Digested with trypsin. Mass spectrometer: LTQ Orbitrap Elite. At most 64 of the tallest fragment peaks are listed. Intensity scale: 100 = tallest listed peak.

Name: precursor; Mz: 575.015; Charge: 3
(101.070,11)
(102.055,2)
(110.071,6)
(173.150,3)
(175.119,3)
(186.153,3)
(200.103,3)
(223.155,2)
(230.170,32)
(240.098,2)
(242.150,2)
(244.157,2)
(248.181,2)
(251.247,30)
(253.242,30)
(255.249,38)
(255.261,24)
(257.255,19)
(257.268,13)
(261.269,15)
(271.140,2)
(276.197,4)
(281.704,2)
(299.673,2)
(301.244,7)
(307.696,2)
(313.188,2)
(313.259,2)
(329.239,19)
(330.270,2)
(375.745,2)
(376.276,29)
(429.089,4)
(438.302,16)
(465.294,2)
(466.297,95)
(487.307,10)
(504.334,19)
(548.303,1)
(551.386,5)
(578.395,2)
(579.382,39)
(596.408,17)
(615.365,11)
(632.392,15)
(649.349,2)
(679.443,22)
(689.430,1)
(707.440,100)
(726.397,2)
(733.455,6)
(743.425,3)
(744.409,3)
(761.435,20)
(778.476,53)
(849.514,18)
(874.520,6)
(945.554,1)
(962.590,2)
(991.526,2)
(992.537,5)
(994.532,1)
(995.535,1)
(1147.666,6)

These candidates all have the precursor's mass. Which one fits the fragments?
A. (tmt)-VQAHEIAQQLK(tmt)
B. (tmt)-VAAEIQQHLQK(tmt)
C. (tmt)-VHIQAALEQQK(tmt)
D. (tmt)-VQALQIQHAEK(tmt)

Option: C; peptide: (tmt)-VHIQAALEQQK(tmt). Matched b and y ions stand at 3 for A, 3 for B, 13 for C and 3 for D.

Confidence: 99%
Peak identities: 376.28 y1 +K(tmt), 504.33 y2 +Q, 632.39 y3 +Q, 761.44 y4 +E, 874.52 y5 +L, 945.55 y6 +A, 329.24 b1 +(tmt)-V, 466.30 b2 +H, 579.38 b3 +I, 707.44 b4 +Q, 778.48 b5 +A, 849.51 b6 +A, 962.59 b7 +L, 487.31 y2-NH3, 244.16 y2-NH3^2, 615.37 y3-NH3, 743.43 y4-H2O, 744.41 y4-NH3, 689.43 b4-H2O, 301.24 a1, 438.30 a2, 551.39 a3, 679.44 a4, 200.10 internal QA, 242.15 internal IQ, 271.14 internal QAA, 313.19 internal IQA, 101.07 immonium Q, 102.06 immonium E, 110.07 immonium H, 230.17 whole tag